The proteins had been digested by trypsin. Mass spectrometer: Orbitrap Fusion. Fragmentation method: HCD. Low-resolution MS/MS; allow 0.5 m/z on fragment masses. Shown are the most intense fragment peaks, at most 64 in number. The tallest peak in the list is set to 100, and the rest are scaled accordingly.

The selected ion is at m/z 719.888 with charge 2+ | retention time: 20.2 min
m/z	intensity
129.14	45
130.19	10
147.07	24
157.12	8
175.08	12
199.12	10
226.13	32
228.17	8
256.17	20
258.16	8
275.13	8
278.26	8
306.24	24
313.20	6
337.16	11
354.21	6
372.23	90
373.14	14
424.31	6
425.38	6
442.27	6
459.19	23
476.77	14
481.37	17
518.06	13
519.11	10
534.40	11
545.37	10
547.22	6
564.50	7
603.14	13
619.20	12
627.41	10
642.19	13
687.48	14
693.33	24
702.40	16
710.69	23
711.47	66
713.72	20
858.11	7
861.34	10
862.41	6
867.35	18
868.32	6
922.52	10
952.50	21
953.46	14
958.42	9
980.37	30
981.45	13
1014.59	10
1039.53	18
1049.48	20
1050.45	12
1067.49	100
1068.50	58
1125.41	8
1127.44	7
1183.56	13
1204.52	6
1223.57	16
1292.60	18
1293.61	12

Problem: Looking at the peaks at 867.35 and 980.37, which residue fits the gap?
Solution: Taking the difference yields 113.02, in agreement with leucine or isoleucine (L/I), residue mass 113.08.

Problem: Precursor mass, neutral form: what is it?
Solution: The calculation (m/z − 1.00728) × 2 returns 1437.761 Da.

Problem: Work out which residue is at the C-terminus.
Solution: The residue is lysine (K).

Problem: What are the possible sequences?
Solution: RVPGAPDSSLSPQK [firm]

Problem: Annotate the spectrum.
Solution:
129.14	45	a1 or y1-H2O
130.19	10	?
147.07	24	y1
157.12	8	?
175.08	12	?
199.12	10	?
226.13	32	?
228.17	8	a2
256.17	20	b2
258.16	8	y2-NH3
275.13	8	y2
278.26	8	?
306.24	24	?
313.20	6	?
337.16	11	?
354.21	6	y3-H2O
372.23	90	y3
373.14	14	y3 13C
424.31	6	?
425.38	6	?
442.27	6	y4-NH3
459.19	23	y4
476.77	14	?
481.37	17	b5
518.06	13	?
519.11	10	?
534.40	11	b11++
545.37	10	?
547.22	6	?
564.50	7	?
603.14	13	?
619.20	12	?
627.41	10	?
642.19	13	?
687.48	14	?
693.33	24	b7
702.40	16	?
710.69	23	precursor-H2O++
711.47	66	?
713.72	20	?
858.11	7	?
861.34	10	y8
862.41	6	y8 13C
867.35	18	b9
868.32	6	b9 13C
922.52	10	?
952.50	21	a10
953.46	14	?
958.42	9	y9
980.37	30	b10
981.45	13	b10 13C
1014.59	10	?
1039.53	18	a11
1049.48	20	b11-H2O
1050.45	12	?
1067.49	100	b11
1068.50	58	b11 13C
1125.41	8	?
1127.44	7	?
1183.56	13	y12
1204.52	6	?
1223.57	16	?
1292.60	18	b13
1293.61	12	b13 13C

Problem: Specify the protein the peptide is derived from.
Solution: S-adenosyl-L-methionine-dependent tRNA 4-demethylwyosine synthase TYW1 (Tyw1, Q8BJM7), residues 50 to 63.